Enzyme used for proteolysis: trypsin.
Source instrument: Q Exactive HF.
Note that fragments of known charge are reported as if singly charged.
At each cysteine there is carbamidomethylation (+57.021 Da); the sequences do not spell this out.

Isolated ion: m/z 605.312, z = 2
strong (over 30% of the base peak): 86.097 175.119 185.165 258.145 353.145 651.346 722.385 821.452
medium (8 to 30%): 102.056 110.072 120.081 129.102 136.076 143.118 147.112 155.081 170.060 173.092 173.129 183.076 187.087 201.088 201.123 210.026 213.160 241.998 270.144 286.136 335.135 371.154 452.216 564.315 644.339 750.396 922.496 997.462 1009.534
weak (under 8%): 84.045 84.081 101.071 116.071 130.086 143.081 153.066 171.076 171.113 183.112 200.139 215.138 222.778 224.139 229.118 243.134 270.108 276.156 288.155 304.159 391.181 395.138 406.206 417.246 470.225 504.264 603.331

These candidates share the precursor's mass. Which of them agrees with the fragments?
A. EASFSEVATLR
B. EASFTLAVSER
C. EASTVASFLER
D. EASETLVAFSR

C, which is EASTVASFLER.

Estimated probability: 0.99
Peak annotations: 84.045 is imm. E-H2O | 86.097 is imm. L/I | 102.056 is a1 | 120.081 is imm. F | 143.118 is int(VA-CO) | 171.113 is int(VA) | 173.092 is a2 | 173.129 is int(TV-CO) | 175.119 is y1 | 183.076 is b2-H2O | 183.112 is int(TV-H2O) | 201.088 is b2 | 201.123 is int(TV) | 215.138 is int(LE-CO) | 243.134 is int(LE) | 258.145 is int(VAS) | 270.108 is b3-H2O | 270.144 is int(STV-H2O) | 288.155 is int(STV) | 304.159 is y2 | 371.154 is b4-H2O | 417.246 is y3 | 470.225 is b5-H2O | 564.315 is y4 | 651.346 is y5 | 722.385 is y6 | 821.452 is y7 | 922.496 is y8 | 1009.534 is y9